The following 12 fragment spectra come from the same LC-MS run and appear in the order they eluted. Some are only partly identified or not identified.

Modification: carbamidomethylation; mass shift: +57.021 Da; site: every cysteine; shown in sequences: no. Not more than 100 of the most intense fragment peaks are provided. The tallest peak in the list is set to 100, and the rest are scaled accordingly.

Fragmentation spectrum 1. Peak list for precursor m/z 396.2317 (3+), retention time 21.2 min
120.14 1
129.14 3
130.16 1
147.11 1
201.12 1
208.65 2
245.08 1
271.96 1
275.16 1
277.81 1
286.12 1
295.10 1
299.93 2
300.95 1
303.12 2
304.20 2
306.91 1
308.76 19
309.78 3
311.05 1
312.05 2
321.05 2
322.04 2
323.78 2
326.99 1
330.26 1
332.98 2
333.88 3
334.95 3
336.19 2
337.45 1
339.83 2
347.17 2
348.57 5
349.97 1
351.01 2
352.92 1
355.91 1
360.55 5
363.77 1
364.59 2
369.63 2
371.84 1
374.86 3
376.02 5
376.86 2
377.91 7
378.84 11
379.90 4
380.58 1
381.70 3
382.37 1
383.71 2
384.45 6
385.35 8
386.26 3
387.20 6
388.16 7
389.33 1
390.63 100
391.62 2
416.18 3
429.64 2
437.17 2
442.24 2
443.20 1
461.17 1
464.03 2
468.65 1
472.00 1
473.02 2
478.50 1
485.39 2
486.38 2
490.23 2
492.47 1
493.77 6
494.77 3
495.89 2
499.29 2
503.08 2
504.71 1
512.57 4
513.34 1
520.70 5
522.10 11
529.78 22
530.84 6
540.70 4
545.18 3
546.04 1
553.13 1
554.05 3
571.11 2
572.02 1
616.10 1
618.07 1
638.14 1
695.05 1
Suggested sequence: KAEIEAELRK (prob. 95%)
Mass error: +1.3 ppm | Observed mass: 1185.673 Da
Annotation: {"129.14": "y1-H2O+", "308.76": "y5++", "390.63": "precursor-H2O+++", "416.18": "y3+", "529.78": "y9++"}

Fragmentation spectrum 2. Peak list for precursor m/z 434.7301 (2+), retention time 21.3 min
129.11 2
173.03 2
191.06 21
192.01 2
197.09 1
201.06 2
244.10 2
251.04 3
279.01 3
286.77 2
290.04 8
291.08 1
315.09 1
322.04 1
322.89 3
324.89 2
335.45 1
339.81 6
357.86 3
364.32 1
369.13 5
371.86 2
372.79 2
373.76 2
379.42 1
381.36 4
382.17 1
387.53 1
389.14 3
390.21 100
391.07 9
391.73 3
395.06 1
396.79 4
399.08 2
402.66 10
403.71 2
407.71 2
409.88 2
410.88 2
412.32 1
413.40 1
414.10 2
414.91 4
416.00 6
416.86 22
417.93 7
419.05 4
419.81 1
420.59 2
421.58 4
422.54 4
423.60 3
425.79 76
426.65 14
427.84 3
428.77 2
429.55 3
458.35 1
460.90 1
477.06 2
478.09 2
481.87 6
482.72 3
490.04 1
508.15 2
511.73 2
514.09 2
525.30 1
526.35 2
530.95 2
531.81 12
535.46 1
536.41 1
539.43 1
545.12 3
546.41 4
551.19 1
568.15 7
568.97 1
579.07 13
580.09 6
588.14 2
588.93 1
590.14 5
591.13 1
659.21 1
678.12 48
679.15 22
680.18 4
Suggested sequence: HAAEAVVTA (prob. 30%)
Observed mass: 867.446 Da
Annotation: {"191.06": "y2+", "290.04": "y3+", "389.14": "y4+", "390.21": "b8++", "425.79": "precursor-H2O++", "579.07": "b6+", "580.09": "b6+ isotope", "678.12": "b7+", "679.15": "b7+ isotope"}

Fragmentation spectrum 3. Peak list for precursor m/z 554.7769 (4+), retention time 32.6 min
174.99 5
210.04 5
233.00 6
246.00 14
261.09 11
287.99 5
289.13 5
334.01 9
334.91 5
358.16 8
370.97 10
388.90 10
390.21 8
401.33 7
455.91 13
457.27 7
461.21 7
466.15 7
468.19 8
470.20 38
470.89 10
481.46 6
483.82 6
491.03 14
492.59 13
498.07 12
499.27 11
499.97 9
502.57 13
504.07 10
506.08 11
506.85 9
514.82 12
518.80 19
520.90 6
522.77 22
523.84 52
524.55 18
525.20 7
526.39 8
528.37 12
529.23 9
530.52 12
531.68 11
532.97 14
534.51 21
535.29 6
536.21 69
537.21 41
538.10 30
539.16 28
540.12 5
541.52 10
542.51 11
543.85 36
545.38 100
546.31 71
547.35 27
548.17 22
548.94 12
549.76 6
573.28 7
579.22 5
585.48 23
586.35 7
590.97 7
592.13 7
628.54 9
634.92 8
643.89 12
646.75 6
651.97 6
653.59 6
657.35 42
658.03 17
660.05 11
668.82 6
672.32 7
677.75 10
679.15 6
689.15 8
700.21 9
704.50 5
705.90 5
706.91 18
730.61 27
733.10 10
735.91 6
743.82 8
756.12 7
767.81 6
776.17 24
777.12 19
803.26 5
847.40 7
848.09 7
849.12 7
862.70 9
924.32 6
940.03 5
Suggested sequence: not identified
Observed mass: 2215.078 Da

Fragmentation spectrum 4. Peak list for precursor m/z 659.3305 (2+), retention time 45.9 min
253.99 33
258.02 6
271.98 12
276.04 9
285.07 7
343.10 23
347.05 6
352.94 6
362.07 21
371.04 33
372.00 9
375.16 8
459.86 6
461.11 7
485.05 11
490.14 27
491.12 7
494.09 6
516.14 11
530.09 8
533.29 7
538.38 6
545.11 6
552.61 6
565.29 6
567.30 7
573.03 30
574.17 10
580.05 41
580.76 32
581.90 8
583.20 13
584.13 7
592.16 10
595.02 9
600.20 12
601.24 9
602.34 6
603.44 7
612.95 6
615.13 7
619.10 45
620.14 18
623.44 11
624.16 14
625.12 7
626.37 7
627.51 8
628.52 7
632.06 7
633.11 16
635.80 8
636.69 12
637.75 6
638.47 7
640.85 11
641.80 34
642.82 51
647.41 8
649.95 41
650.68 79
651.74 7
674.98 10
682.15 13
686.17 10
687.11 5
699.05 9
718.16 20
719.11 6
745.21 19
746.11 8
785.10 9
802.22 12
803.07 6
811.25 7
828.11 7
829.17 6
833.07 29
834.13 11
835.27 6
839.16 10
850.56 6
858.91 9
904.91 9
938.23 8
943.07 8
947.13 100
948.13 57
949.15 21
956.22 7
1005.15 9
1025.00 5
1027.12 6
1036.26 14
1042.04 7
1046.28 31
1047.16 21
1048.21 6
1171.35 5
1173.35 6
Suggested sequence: ASLVNDVEDVEK (prob. 99%)
Mass error: +0.4 ppm | Observed mass: 1316.646 Da
Annotation: {"253.99": "b3-H2O+", "258.02": "y2-H2O+", "271.98": "b3+", "276.04": "y2+", "343.10": "a4+", "371.04": "b4+", "372.00": "b4+ isotope", "375.16": "y3+", "485.05": "b5+", "490.14": "y4+", "491.12": "y4+ isotope", "580.05": "y10++", "600.20": "b6+", "619.10": "y5+", "620.14": "y5+ isotope", "649.95": "precursor-H2O++", "682.15": "b7-NH3+", "699.05": "b7+", "718.16": "y6+", "719.11": "y6+ isotope", "811.25": "b8-NH3+", "833.07": "y7+", "834.13": "y7+ isotope", "947.13": "y8+", "948.13": "y8+ isotope", "1046.28": "y9+", "1047.16": "y9+ isotope", "1171.35": "b11+"}

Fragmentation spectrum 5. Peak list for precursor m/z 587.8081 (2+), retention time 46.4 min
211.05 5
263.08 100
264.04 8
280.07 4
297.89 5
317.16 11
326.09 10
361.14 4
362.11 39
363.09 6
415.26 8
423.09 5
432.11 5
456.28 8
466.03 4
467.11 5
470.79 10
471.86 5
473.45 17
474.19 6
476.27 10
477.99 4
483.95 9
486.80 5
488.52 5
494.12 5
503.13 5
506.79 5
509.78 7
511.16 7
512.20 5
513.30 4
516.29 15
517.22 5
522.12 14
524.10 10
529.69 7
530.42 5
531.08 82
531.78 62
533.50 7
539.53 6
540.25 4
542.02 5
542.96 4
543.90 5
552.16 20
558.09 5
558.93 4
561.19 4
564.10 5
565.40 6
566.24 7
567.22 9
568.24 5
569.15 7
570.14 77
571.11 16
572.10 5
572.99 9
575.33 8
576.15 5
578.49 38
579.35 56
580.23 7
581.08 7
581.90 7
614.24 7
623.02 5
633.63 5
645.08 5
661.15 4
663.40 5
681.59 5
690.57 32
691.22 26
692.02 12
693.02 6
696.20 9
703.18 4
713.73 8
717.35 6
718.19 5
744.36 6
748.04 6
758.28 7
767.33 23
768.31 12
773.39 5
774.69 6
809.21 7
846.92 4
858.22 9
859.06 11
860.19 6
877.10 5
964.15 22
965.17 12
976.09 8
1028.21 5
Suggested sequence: no reliable match
Observed mass: 1173.602 Da

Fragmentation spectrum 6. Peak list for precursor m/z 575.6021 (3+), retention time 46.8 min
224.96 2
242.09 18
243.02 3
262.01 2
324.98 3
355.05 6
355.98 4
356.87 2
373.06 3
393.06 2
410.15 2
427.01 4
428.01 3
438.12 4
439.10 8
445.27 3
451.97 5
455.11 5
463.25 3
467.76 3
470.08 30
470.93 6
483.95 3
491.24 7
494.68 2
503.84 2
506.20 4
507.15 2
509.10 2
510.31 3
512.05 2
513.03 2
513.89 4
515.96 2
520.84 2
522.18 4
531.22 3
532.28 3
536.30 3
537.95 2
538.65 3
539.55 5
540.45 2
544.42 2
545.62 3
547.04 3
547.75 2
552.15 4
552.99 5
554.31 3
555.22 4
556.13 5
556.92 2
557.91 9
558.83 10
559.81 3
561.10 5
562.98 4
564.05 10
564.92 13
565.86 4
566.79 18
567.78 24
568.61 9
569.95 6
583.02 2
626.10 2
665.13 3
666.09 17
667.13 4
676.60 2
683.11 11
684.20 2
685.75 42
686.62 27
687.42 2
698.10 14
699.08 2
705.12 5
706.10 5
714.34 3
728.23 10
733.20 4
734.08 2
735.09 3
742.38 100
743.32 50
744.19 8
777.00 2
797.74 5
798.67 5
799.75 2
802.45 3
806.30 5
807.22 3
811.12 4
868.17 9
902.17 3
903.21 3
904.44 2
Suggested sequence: no confident match
Observed mass: 1723.784 Da

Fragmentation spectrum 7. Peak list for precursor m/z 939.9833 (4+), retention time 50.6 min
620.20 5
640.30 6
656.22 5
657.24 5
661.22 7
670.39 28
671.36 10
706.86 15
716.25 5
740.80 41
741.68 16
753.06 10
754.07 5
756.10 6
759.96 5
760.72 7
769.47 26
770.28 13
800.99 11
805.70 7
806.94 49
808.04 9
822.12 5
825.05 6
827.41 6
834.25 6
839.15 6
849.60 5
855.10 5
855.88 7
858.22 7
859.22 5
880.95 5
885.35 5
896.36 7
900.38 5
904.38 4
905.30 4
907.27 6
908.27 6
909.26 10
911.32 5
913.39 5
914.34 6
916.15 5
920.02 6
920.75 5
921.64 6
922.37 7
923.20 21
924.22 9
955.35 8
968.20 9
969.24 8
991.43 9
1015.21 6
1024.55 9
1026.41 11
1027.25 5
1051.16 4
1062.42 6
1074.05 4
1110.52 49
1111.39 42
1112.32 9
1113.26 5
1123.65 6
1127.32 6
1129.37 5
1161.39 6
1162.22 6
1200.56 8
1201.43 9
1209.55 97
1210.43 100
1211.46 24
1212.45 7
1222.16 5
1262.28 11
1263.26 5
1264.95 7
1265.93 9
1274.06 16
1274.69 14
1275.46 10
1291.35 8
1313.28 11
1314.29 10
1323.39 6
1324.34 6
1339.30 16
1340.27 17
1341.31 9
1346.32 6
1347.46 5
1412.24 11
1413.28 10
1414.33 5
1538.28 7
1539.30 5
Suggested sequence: unidentified
Observed mass: 3755.904 Da

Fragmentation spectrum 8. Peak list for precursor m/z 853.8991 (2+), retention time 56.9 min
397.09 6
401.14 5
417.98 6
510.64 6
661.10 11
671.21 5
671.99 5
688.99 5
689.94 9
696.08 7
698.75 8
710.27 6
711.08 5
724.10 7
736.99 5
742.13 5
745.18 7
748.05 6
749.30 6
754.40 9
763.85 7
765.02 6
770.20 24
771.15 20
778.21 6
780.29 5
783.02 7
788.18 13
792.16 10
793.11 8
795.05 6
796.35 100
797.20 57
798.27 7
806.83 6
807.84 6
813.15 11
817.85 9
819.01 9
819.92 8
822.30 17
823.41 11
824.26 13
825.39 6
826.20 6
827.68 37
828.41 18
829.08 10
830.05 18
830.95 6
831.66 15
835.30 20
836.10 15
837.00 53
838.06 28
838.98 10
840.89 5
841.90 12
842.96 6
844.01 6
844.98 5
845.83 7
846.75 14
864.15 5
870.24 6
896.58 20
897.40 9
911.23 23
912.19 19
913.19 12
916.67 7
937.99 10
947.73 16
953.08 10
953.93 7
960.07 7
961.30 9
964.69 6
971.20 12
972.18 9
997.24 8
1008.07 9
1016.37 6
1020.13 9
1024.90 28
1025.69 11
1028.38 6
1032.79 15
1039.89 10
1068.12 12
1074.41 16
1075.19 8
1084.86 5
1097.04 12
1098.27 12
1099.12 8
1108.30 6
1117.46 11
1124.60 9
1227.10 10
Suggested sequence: no confident match
Observed mass: 1705.784 Da

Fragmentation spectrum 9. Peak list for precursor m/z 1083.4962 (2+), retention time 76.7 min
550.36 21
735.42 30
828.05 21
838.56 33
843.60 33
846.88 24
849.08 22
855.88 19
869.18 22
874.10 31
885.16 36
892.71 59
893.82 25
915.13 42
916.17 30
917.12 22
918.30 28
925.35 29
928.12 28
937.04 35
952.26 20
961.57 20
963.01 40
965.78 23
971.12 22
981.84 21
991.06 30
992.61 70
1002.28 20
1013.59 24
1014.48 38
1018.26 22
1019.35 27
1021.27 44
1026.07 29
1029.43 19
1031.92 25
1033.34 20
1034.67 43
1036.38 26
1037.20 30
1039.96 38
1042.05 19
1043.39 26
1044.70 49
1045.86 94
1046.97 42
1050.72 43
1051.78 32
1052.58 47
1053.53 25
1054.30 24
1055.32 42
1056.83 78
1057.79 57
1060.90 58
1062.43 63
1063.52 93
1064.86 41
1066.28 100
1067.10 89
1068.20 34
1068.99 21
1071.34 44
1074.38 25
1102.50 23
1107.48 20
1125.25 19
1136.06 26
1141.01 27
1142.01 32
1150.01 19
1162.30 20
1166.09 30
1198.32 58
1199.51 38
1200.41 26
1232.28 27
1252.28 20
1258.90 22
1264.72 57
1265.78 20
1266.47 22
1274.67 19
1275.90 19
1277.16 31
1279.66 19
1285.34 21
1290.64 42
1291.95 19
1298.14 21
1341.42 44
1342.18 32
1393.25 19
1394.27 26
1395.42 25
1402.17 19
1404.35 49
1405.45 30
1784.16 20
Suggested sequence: unidentified
Observed mass: 2164.978 Da

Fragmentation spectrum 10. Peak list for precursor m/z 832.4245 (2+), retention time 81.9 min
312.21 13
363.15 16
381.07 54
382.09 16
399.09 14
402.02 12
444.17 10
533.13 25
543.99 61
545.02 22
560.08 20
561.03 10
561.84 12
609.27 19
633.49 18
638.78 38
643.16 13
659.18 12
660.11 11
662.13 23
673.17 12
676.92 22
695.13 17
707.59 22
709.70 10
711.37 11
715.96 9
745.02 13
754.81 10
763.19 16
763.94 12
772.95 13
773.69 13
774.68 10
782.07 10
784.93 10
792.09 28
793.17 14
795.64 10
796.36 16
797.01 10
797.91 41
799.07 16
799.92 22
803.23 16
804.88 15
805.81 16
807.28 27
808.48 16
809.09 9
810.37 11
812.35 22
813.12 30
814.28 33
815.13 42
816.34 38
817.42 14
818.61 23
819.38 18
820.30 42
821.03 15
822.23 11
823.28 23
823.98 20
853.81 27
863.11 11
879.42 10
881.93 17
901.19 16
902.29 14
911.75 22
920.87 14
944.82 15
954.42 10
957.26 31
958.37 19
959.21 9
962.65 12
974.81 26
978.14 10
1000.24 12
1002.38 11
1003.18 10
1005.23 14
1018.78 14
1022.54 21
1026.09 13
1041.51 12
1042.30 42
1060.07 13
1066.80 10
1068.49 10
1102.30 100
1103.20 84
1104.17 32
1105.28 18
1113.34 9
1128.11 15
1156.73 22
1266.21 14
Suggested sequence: not identified
Observed mass: 1662.834 Da

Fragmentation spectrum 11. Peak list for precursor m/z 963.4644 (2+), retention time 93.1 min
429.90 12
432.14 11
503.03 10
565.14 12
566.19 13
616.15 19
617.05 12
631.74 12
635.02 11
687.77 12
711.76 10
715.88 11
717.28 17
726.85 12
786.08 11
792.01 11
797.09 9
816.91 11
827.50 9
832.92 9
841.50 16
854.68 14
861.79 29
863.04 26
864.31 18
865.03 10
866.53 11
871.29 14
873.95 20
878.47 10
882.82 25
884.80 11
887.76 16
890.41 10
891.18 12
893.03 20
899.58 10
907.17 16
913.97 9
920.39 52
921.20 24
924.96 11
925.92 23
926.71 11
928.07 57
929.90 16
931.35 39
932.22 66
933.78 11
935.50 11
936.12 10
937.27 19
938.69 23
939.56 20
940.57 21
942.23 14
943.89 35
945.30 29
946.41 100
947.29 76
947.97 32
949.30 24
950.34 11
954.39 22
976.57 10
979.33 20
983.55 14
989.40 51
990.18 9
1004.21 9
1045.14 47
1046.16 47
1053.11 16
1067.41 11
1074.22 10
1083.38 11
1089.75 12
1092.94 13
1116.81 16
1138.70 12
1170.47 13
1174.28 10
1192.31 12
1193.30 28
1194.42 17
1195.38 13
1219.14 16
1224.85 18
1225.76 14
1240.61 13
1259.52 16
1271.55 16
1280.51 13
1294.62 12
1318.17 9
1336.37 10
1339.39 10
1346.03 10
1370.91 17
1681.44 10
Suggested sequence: EDLNDFFGGPAFLAWAR (prob. 85%)
Mass error: +1.8 ppm | Observed mass: 1924.914 Da
Annotation: {"432.14": "y3+", "503.03": "y4+", "616.15": "y5+", "717.28": "b6-NH3+", "841.50": "y15++", "864.31": "b7-NH3+", "920.39": "b8-H2O+", "931.35": "y8+", "954.39": "precursor-H2O++", "1045.14": "y10+", "1192.31": "y11+", "1339.39": "y12+"}

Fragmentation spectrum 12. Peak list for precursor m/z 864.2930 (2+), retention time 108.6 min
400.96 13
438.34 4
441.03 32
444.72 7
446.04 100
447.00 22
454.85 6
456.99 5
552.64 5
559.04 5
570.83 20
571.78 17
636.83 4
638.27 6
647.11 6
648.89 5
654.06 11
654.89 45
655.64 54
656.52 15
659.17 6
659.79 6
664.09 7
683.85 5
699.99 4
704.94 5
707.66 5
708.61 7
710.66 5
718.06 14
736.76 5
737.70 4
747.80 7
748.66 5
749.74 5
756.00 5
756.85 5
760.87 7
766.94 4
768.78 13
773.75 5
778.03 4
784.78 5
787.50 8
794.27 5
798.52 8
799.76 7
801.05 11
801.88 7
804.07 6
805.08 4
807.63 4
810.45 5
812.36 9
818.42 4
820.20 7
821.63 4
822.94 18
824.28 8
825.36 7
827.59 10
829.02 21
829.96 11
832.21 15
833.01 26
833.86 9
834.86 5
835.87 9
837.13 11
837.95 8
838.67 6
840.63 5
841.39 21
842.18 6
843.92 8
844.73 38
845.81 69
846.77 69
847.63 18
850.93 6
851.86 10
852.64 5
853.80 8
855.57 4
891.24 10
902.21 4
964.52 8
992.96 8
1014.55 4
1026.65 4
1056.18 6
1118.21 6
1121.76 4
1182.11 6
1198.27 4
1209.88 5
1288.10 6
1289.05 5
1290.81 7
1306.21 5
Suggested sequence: none found
Observed mass: 1726.571 Da

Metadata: Digestion was done with trypsin. Peptides were fragmented with CID. The fragment scans are low resolution (about ±0.5 m/z).